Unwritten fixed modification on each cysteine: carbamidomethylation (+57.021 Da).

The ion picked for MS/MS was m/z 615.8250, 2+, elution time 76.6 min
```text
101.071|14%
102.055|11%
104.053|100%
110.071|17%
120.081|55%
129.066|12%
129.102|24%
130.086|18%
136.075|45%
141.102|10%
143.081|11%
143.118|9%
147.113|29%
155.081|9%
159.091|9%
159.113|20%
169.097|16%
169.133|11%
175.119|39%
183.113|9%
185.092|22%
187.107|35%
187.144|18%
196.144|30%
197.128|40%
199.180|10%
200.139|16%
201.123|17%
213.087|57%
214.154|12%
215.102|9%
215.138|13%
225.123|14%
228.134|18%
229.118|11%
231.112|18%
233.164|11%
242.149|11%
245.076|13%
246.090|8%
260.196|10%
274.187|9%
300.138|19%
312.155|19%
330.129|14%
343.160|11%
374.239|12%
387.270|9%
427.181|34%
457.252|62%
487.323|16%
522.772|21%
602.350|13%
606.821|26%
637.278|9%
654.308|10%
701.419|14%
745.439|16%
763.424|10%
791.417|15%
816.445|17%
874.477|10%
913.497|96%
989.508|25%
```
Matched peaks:
y1 +R	175.119
y2 +V	274.187
y3 +L	387.270
y6 +MNL	745.439
y7 +E	874.477
y8 +D	989.508
b2 +QL	242.149
b2-17	225.123
a1	101.071
a2	214.154
precursor-18^2	606.821
Imm-E	102.055
Imm-M	104.053
Leading candidate: QLDEMNLLVR (prob. 90%)
Calculated mass: 1229.6438 Da
Mass error: -6.8 ppm
Residues the ladder does not order: Q1-L2, M5-L7

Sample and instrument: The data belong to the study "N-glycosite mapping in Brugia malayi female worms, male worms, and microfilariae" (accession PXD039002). The origin of the sample is Brugia malayi. Conditions of this sample: material: microfilariae; time: microfilariae; treatment: PNGase F deglycosylation in 18O water; extract: total tryptic peptides (no enrichment). The enzyme used for digestion was trypsin. Instrument: Q Exactive; fragmentation: HCD.